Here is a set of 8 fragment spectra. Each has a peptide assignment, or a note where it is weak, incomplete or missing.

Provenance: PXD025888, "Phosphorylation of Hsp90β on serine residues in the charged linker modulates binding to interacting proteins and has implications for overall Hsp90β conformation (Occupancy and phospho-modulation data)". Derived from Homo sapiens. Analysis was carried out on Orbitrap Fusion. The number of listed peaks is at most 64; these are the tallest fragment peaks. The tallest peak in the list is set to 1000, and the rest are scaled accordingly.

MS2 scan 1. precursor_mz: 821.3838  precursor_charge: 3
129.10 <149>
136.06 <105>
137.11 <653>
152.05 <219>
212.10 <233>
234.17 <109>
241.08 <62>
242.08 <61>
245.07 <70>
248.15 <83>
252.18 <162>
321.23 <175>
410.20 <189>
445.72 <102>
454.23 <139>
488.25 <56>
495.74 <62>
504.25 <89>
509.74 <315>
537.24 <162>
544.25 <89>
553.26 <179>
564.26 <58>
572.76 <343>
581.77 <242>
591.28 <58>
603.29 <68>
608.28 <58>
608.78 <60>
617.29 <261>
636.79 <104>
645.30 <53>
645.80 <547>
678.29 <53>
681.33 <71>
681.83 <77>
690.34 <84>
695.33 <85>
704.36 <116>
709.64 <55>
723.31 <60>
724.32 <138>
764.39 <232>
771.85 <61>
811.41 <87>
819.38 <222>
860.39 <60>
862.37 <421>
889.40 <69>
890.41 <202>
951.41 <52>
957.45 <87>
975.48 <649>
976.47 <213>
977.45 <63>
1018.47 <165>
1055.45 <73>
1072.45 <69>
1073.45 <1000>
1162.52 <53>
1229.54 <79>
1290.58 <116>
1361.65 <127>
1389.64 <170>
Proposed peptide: R[Label:13C(6)15N(4)]EHASIDAQSGAGVPNPSTSAS[Phospho]PK[Label:13C(6)15N(2)]
Estimated confidence: weak, 55%
Also possible: R[Label:13C(6)15N(4)]EHASIDAQSGAGVPNPSTS[Phospho]ASPK[Label:13C(6)15N(2)], very weak, 25%; R[Label:13C(6)15N(4)]EHASIDAQSGAGVPNPST[Phospho]SASPK[Label:13C(6)15N(2)], very weak, 10%
The fragments leave the site open.
Protein match: NAD-dependent protein deacetylase sirtuin-2 (SIRT2, Q8IXJ6)
Location: 347-370
Peaks accounted for, assuming the first: 137.11 = y_1-H2O; 212.10 = int(PN); 234.17 = y_2-H2O; 252.18 = y_2; 410.20 = b_7^2; 445.72 = b_8^2; 488.25 = y_10-H3PO4^2; 504.25 = b_4; 509.74 = b_9^2; 537.24 = y_10^2; 544.25 = b_10-H2O^2; 553.26 = b_10^2; 572.76 = b_11-H2O^2; 581.77 = b_11^2; 591.28 = b_5; 608.28 = b_12-H2O^2; 608.78 = b_12-NH3^2; 617.29 = b_12^2; 636.79 = b_13-H2O^2; 645.80 = b_13^2; 678.29 = y_6; 695.33 = b_14^2; 704.36 = b_6; 764.39 = y_8-H3PO4; 819.38 = b_7; 862.37 = y_8; 890.41 = b_8; 975.48 = y_10-H3PO4; 976.47 = y_10-H3PO4 isotope; 1018.47 = b_9; 1055.45 = y_10-H2O; 1073.45 = y_10; 1162.52 = b_11; 1229.54 = y_12; 1290.58 = b_13; 1361.65 = a_14; 1389.64 = b_14

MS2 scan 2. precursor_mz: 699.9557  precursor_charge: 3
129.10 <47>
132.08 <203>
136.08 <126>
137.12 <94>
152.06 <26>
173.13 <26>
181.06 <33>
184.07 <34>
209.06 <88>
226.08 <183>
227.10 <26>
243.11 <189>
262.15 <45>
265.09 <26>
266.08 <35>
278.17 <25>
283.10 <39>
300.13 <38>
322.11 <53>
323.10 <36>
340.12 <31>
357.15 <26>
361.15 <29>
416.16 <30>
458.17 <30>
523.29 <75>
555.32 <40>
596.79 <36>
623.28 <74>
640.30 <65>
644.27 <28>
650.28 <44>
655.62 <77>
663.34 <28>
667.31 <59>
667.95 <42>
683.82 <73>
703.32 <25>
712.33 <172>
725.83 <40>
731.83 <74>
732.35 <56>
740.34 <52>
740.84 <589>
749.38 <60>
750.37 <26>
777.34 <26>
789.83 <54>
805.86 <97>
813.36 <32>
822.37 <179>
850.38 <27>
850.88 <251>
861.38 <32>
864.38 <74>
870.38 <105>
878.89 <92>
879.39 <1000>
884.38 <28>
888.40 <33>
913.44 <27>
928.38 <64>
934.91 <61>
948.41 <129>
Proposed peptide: no confident match

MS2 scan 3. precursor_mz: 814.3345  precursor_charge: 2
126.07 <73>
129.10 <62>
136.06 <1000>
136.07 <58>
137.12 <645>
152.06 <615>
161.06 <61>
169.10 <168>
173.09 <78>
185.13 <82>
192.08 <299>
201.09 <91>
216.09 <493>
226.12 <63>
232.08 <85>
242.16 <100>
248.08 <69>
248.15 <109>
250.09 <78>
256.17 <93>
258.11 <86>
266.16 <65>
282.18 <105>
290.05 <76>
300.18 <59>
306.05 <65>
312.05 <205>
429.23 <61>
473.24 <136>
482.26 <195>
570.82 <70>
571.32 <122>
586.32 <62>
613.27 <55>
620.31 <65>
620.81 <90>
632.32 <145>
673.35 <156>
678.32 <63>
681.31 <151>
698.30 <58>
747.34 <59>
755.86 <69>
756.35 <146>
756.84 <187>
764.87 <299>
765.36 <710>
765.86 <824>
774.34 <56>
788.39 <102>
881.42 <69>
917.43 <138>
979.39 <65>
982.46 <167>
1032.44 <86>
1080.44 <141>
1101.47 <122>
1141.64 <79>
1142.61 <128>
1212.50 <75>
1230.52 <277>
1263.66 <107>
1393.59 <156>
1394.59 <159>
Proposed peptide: K[Label:13C(6)15N(2)]YES[Phospho]DEDSLGSSGR[Label:13C(6)15N(4)]
Estimated confidence: very strong, 99%
Also possible: none in contention
Precursor mass error: +0.9 ppm
Matched intensity: 31%
Protein match: Eukaryotic elongation factor 2 kinase (EEF2K, O00418)
Location: 467-480
Stretches of unproven order: K1-Y2, G10-G13
Peaks accounted for: 136.07 = Y immonium; 185.13 = y_1; 300.18 = b_2; 429.23 = b_3; 473.24 = y_5; 586.32 = y_6; 613.27 = b_5-H3PO4; 673.35 = y_7; 765.36 = parent-H3PO4^2; 765.86 = parent-H3PO4^2 isotope; 788.39 = y_8; 917.43 = y_9; 1032.44 = y_10; 1101.47 = y_11-H3PO4; 1230.52 = y_12-H3PO4; 1393.59 = y_13-H3PO4; 1394.59 = y_13-H3PO4 isotope

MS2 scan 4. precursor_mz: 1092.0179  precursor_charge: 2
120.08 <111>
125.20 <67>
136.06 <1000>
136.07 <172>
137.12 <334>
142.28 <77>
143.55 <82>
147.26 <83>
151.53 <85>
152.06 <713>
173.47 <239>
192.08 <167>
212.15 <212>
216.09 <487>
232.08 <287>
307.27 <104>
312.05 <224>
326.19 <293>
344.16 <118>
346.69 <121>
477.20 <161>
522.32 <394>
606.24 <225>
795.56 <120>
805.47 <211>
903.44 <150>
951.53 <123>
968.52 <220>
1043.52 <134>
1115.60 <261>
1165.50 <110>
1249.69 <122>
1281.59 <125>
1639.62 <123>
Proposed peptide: unidentified

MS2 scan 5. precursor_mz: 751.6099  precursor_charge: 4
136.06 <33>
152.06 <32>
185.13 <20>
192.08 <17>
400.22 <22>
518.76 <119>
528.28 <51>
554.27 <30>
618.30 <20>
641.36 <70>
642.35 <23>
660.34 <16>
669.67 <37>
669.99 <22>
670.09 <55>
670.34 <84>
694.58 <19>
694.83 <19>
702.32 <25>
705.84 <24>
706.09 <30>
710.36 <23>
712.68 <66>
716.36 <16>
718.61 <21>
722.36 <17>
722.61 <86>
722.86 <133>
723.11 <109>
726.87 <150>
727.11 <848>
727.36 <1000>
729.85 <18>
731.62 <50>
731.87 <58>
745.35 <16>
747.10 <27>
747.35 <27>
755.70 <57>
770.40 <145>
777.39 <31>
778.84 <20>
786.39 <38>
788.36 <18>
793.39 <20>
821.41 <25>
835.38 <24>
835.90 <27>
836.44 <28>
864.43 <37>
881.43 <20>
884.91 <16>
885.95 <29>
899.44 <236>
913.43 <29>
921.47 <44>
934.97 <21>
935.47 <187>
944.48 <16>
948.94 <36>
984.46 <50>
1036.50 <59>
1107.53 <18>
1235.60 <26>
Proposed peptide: LDNAR[Label:13C(6)15N(4)]QS[Phospho]AER[Label:13C(6)15N(4)]NSNLVGAAHEELQQSR[Label:13C(6)15N(4)]
Estimated confidence: weak, 60%
Also possible: LDNAR[Label:13C(6)15N(4)]QSAER[Label:13C(6)15N(4)]NS[Phospho]NLVGAAHEELQQSR[Label:13C(6)15N(4)], weak, 40%
The fragments leave the site open.
Protein match: Prelamin-A/C (LMNA, P02545)
Location: 271-296
Peaks accounted for, assuming the first: 185.13 = y_1; 400.22 = y_3; 518.76 = y_8^2; 528.28 = y_4; 554.27 = y_9^2; 618.30 = y_11^2; 641.36 = y_5; 694.58 = y_24^4; 694.83 = y_24^4 isotope; 702.32 = b_19^3; 710.36 = y_19^3; 727.11 = parent-H3PO4^4; 727.36 = parent-H3PO4^4 isotope; 729.85 = b_13-H3PO4^2; 745.35 = b_20^3; 747.10 = parent-H2O^4; 747.35 = parent-NH3^4; 770.40 = y_6; 777.39 = b_7-H3PO4; 778.84 = b_13^2; 786.39 = b_14-H3PO4^2; 788.36 = b_21^3; 835.38 = b_14^2; 864.43 = b_16-H3PO4^2; 881.43 = y_7-H2O; 884.91 = b_15^2; 899.44 = y_7; 913.43 = b_16^2; 935.47 = b_18-H3PO4^2; 948.94 = b_17^2; 984.46 = b_18^2; 1036.50 = y_8; 1107.53 = y_9; 1235.60 = y_11

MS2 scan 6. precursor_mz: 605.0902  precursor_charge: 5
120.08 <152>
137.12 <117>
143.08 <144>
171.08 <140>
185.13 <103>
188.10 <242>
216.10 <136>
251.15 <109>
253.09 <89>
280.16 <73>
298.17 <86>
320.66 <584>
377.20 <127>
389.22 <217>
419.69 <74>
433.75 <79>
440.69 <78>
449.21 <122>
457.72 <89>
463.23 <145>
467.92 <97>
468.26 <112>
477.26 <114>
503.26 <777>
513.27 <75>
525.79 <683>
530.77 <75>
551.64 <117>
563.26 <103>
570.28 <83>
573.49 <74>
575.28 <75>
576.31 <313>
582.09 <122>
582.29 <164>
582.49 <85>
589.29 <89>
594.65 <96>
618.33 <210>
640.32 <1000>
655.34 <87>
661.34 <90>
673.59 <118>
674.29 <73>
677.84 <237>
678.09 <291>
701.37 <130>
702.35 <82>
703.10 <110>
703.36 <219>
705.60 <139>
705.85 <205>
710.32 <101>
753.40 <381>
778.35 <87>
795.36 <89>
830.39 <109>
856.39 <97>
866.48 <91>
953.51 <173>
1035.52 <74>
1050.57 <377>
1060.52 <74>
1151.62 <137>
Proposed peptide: NTS[Phospho]R[Label:13C(6)15N(4)]QESFEAEK[Label:13C(6)15N(2)]DHITPSLLHNGFR[Label:13C(6)15N(4)]
Estimated confidence: weak, 50%
Also possible: NTSR[Label:13C(6)15N(4)]QES[Phospho]FEAEK[Label:13C(6)15N(2)]DHITPSLLHNGFR[Label:13C(6)15N(4)], weak, 45%
The fragments leave the site open.
Protein match: Zinc finger protein 592 (ZNF592, Q92610)
Location: 72-96
Peaks accounted for, assuming the first: 120.08 = F immonium; 185.13 = y_1; 188.10 = a_2; 216.10 = b_2; 251.15 = int(HI); 253.09 = int(DH); 280.16 = int(PSL-H2O); 298.17 = int(PSL); 320.66 = y_5^2; 377.20 = y_6^2; 389.22 = y_3; 433.75 = y_7^2; 467.92 = y_12^3; 468.26 = y_8-H2O^2; 477.26 = y_8^2; 503.26 = y_4; 525.79 = y_9^2; 551.64 = y_14^3; 576.31 = y_10^2; 582.29 = y_24^5; 582.49 = y_24^5 isotope; 594.65 = y_15^3; 618.33 = y_16^3; 640.32 = y_5; 661.34 = y_17^3; 753.40 = y_6; 795.36 = b_7-H3PO4; 866.48 = y_7; 953.51 = y_8; 1050.57 = y_9; 1151.62 = y_10

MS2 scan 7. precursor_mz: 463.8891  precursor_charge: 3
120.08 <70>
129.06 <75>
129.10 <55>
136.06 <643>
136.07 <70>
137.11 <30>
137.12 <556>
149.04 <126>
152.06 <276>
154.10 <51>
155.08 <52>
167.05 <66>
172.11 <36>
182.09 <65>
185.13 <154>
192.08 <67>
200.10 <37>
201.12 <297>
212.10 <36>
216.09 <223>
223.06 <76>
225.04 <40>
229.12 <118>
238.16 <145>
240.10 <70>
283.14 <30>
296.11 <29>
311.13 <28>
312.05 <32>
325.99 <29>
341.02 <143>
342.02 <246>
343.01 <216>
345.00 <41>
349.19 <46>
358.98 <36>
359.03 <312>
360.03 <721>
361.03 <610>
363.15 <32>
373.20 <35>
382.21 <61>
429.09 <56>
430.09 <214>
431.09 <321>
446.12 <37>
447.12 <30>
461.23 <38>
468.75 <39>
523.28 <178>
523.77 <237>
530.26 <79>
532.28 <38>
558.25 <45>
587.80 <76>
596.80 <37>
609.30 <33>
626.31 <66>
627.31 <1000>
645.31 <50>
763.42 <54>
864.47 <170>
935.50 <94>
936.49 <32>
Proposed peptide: VEQATK[Label:13C(6)15N(2)]PS[Phospho]FER[Label:13C(6)15N(4)]
Estimated confidence: very strong, 99%
Also possible: none in contention
Precursor mass error: -0.1 ppm
Matched intensity: 26%
Protein match: RNA binding motif protein, X-linked-like-1 (RBMXL1, Q96E39)
Location: 81-91
Stretches of unproven order: V1-E2, Q3-K6, P7-S8, F9-E10
Peaks accounted for: 120.08 = F immonium; 185.13 = y_1; 201.12 = a_2; 229.12 = b_2; 363.15 = y_5^2; 373.20 = b_7-NH3^2; 382.21 = y_6-H3PO4^2; 461.23 = y_3; 530.26 = y_4-H3PO4; 532.28 = y_9-H3PO4^2; 596.80 = y_10-H3PO4^2; 627.31 = y_5-H3PO4; 763.42 = y_6-H3PO4; 864.47 = y_7-H3PO4; 935.50 = y_8-H3PO4; 936.49 = y_8-H3PO4 isotope

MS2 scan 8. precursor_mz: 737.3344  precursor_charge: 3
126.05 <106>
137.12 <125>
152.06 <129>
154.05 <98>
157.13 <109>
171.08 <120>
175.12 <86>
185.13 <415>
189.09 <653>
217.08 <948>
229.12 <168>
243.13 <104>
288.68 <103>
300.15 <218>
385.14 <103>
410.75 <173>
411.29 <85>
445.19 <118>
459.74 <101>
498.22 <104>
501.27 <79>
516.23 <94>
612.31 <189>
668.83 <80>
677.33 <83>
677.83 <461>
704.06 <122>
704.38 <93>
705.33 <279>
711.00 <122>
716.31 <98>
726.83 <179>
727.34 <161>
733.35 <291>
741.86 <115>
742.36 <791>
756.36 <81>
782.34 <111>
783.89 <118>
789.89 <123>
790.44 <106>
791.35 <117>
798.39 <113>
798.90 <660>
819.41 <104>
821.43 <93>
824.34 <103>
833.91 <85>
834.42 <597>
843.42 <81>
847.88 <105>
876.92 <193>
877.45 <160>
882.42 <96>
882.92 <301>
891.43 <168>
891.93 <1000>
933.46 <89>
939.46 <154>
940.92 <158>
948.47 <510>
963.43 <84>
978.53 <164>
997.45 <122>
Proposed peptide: SEIDALEMSSNDS[Phospho]R[Label:13C(6)15N(4)]SSLIR[Label:13C(6)15N(4)]
Estimated confidence: weak, 40%
Also possible: SEIDALEMSSNDSR[Label:13C(6)15N(4)]SS[Phospho]LIR[Label:13C(6)15N(4)], very weak, 30%; SEIDALEMSSNDSR[Label:13C(6)15N(4)]S[Phospho]SLIR[Label:13C(6)15N(4)], very weak, 20%
The fragments leave the site open.
Protein match: ATP-dependent translocase ABCB1 (ABCB1, P08183)
Location: 646-664
Peaks accounted for, assuming the first: 185.13 = y_1; 189.09 = a_2; 217.08 = b_2; 229.12 = int(ID); 243.13 = int(EI); 300.15 = int(IDA); 410.75 = y_7-H3PO4^2; 411.29 = y_3; 445.19 = b_4; 459.74 = y_7^2; 498.22 = b_5-H2O; 516.23 = b_5; 612.31 = y_11-H3PO4^2; 677.83 = y_12-H3PO4^2; 726.83 = y_12^2; 742.36 = y_13-H3PO4^2; 782.34 = y_13-H2O^2; 791.35 = y_13^2; 798.90 = y_14-H3PO4^2; 834.42 = y_15-H3PO4^2; 847.88 = y_14^2; 891.93 = y_16-H3PO4^2; 940.92 = y_16^2; 948.47 = y_17-H3PO4^2; 997.45 = y_17^2